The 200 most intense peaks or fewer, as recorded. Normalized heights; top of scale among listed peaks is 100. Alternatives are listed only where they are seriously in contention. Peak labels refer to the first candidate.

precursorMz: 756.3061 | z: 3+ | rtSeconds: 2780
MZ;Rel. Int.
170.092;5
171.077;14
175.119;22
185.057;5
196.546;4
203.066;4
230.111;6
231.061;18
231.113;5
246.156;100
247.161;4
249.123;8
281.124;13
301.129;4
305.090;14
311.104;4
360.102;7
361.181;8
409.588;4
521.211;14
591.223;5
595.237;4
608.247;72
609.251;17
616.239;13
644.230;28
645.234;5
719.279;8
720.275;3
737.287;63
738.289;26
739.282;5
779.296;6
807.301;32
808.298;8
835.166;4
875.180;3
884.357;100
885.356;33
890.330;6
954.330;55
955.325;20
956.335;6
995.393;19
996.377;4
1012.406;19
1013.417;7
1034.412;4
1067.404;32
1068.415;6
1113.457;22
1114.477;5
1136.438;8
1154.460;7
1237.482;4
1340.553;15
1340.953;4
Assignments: 175.119 y1; 203.066 a2; 231.061 b2; 246.156 y2; 247.161 y2 iso1; 301.129 HY internal; 311.104 YM(ox) internal; 360.102 b3; 361.181 y3; 521.211 y4; 591.223 y5-NH3; 595.237 FHYM(ox) internal; 608.247 y5; 609.251 y5 iso1; 616.239 a5; 644.230 b5; 645.234 b5 iso1; 719.279 y6-H2O; 737.287 y6; 738.289 y6 iso1; 779.296 a6; 807.301 b6; 808.298 b6 iso1; 884.357 y7; 885.356 y7 iso1; 890.330 b7-CH4SO; 954.330 b7; 995.393 y8-NH3; 1012.406 y8; 1013.417 y8 iso1; 1067.404 b8; 1068.415 b8 iso1; 1113.457 y9; 1136.438 b9-H2O; 1154.460 b9; 1237.482 b10-H2O
Peptide: DDEFHYM(ox)LSTQFESC(cam)DAR
ID confidence: near certain, 99%
Calculated mass: 2265.8943 Da; Precursor error: +1.0 ppm; Matched intensity: 84%; Bond coverage: 15 of 17; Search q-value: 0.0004; Organism: Sordaria macrospora

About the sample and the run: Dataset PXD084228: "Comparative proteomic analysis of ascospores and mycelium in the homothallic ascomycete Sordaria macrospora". Species sampled: Sordaria macrospora. Sample conditions: genotype: wild type; medium: SWG medium. The peptides come from proteins digested with trypsin. For these measurements the instrument was Q Exactive HF and fragmentation was done by HCD.